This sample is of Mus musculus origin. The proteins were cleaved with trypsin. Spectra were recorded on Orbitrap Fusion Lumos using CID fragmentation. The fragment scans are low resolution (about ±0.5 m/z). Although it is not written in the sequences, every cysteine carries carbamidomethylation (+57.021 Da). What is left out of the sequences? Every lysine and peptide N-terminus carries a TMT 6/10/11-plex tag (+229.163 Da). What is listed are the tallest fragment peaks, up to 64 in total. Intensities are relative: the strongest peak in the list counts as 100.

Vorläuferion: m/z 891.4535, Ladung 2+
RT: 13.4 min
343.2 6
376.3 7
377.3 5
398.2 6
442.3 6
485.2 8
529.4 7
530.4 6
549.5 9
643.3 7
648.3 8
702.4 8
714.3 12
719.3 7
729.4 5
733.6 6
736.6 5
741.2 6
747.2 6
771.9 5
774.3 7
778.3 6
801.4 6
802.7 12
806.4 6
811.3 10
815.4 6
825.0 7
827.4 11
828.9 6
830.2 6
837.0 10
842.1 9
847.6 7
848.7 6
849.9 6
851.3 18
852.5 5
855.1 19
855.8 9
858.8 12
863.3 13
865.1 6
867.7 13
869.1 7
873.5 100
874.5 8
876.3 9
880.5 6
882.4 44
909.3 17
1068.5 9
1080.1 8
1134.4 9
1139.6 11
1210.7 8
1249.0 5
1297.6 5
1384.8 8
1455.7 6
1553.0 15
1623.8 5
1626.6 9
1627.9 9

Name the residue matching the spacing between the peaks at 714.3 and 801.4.
For a gap of 87.1, the match is serine (S), with residue mass 87.0.

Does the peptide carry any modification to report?
No, nothing to report.

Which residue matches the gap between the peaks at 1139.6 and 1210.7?
Subtraction gives 71.1, which matches the residue mass of alanine (A) (71.0).

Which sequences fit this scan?
PASSAASVYAGAGGSGSR
How sure: 0.99

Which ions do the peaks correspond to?
b6 714.3
y13 1139.6
y12 1068.5
y8 648.3
b3 485.2
y14 1210.7
y9 719.3
b5 643.3
b2 398.2
b7 801.4
y17 1455.7
y15 1297.6

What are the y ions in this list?
y8, y9, y12, y13, y14, y15 and y17.